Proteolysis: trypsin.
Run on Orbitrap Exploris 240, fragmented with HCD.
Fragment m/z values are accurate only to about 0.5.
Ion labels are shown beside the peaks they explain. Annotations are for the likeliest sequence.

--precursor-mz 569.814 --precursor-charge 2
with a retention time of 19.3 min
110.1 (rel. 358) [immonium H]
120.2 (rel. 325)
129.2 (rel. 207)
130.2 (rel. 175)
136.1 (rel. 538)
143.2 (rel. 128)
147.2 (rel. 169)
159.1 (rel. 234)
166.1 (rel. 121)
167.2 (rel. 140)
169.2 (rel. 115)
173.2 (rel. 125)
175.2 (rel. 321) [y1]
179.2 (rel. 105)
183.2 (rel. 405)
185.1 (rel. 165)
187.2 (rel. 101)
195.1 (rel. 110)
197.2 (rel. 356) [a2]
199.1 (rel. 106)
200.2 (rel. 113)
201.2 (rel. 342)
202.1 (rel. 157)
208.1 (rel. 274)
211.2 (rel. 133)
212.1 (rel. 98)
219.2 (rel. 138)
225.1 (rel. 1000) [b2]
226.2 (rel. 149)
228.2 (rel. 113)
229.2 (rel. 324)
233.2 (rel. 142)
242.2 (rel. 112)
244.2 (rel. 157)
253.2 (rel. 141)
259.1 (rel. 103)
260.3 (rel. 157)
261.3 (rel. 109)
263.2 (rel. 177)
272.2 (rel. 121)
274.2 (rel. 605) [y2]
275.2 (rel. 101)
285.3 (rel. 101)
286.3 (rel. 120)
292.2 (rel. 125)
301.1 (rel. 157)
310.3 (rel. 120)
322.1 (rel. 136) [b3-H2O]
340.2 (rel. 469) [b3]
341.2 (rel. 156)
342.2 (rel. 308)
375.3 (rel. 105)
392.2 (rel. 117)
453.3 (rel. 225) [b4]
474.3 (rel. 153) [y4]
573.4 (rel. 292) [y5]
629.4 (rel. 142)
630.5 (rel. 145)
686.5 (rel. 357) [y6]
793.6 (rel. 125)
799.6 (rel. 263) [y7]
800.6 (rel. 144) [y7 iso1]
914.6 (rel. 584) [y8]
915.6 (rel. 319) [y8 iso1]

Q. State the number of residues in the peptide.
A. 10 amino acid residues.

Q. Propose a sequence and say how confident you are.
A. SHDLLVAEVR
Match probability: 99%